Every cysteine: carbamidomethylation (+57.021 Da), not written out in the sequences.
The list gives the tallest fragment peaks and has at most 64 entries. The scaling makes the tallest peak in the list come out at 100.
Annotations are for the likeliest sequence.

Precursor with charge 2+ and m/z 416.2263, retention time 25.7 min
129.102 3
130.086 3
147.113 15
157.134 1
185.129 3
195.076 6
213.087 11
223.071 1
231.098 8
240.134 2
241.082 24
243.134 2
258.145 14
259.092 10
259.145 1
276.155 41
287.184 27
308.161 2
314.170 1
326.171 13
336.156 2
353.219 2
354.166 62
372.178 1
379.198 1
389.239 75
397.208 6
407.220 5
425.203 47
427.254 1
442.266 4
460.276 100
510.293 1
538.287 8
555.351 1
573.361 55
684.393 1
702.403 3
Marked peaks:
m/z 147.113: y1 +K
m/z 276.155: y2 +E
m/z 389.239: y3 +L
m/z 460.276: y4 +A
m/z 573.361: y5 +L
m/z 287.184: y5++
m/z 702.403: y6 +E
m/z 259.092: b2 +EE
m/z 372.178: b3 +L
m/z 129.102: y1-H2O
m/z 130.086: y1-NH3
m/z 258.145: y2-H2O
m/z 442.266: y4-H2O
m/z 555.351: y5-H2O
m/z 684.393: y6-H2O
m/z 241.082: b2-H2O
m/z 354.166: b3-H2O
m/z 425.203: b4-H2O
m/z 538.287: b5-H2O
m/z 231.098: a2
m/z 407.220: precursor-H2O++
m/z 157.134: int(LA-CO)
m/z 185.129: int(LA)
m/z 243.134: int(EL)
m/z 314.170: int(ELA)
m/z 427.254: int(ELAL)
Rank 1: EELALEK
Probability: 0.99
Alternatives: none
Modified residues: none
Chemical formula: C36H62N8O14
Matched intensity: 91%

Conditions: Sample conditions: run type: standard. Fragmentation mode: HCD. Origin: chemical peptide synthesis.